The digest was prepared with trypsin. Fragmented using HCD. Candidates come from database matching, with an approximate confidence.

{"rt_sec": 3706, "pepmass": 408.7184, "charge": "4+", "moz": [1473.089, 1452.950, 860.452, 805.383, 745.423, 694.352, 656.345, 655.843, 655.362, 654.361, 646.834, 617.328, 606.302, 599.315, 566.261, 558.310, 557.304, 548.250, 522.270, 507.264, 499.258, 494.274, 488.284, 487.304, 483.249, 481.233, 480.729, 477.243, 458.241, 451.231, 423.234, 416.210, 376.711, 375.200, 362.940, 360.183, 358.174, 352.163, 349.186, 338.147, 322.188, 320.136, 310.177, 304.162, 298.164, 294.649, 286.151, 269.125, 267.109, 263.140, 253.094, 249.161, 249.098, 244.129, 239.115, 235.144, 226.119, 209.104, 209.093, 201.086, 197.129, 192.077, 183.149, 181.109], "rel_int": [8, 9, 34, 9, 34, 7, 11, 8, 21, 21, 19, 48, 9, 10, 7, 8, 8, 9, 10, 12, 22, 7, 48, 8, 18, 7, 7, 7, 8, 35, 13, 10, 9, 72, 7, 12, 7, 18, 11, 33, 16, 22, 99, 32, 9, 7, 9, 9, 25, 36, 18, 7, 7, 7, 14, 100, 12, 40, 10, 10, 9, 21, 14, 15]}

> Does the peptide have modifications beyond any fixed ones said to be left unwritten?
No, none to report.

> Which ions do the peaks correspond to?
ion	m/z
b4^2	226.119
y2-H2O	286.151
y2	304.162
internal AHE-H2O	320.136
b3	322.188
internal AHE	338.147
y3-NH3	358.174
y3	375.200
a4	423.234
b4	451.231
y12^3	483.249
y4	488.284
a5	494.274
y8^2	499.258
b5	522.270
y5-H2O	599.315
y5	617.328
y11-H2O^2	646.834
y11^2	655.843
b12-NH3^2	656.345
y6	745.423
y7	860.452

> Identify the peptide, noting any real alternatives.
LAHEALHDKELAER, 0.99

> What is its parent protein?
Enoyl-[acyl-carrier-protein] reductase [NADH] (fabI, Q8KFH6), residues 270 to 283.